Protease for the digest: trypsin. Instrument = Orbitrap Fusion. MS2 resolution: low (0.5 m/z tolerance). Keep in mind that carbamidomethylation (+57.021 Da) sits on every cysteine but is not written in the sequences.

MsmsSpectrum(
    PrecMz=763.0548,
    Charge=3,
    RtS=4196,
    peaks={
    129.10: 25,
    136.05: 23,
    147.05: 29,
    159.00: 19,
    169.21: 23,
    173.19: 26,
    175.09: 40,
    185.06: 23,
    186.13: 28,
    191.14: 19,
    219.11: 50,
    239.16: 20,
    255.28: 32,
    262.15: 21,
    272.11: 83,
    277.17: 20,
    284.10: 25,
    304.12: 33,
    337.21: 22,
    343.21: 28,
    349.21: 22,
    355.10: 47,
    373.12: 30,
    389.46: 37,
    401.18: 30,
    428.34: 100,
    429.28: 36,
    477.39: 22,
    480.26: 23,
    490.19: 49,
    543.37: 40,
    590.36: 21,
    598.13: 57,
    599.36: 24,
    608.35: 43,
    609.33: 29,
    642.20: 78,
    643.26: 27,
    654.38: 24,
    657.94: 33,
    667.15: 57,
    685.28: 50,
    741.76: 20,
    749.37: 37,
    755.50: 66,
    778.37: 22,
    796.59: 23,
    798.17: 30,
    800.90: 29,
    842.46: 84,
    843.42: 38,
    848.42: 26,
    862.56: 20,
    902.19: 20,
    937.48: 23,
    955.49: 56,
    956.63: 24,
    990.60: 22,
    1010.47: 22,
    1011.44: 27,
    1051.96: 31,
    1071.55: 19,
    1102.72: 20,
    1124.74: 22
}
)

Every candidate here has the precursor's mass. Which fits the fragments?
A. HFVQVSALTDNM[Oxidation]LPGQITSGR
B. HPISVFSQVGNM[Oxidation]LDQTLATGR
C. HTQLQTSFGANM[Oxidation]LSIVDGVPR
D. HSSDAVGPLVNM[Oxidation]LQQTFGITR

Best fit: C

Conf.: 99%
Assigned peaks: 175.09 is y1; 186.13 is y3 2+; 239.16 is b2; 272.11 is y2; 349.21 is b3-H2O; 355.10 is b6 2+; 428.34 is y4; 429.28 is y4 M+1; 480.26 is b4; 543.37 is y5; 590.36 is b5-H2O; 608.35 is b5; 642.20 is y6; 643.26 is y6 M+1; 657.94 is b12-H2O 2+; 667.15 is b12 2+; 755.50 is y7; 778.37 is b7-H2O; 842.46 is y8; 843.42 is y8 M+1; 937.48 is y9-H2O; 955.49 is y9; 956.63 is y9 M+1; 1071.55 is b10; 1102.72 is y10